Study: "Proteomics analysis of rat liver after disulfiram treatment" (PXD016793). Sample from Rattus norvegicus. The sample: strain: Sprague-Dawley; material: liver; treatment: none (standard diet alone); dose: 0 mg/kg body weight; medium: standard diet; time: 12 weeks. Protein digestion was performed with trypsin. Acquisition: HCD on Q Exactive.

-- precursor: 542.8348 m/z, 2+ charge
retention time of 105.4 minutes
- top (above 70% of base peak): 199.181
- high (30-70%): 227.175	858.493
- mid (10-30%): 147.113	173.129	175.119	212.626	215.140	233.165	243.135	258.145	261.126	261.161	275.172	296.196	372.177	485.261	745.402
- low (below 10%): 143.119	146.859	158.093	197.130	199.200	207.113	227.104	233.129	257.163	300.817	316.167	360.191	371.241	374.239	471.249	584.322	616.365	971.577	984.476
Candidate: IILEELVQK, probability 0.99
Formula: C50H89N11O15 | Error: +1.0 ppm | Share of listed intensity explained: 63% | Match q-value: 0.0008 | Measured neutral mass: 1083.655 Da | Stretches of unproven order: E5-L6
Explained peaks:
a2: 199.181
y7: 858.493
b2: 227.175
y1: 147.113
y6: 745.402
int LE: 243.135
int LEE: 372.177
int LE-CO: 215.140
int ILEE: 485.261
y2-NH3: 258.145
y2: 275.172
y5: 616.365
y3: 374.239
y8: 971.577
y2-H2O: 257.163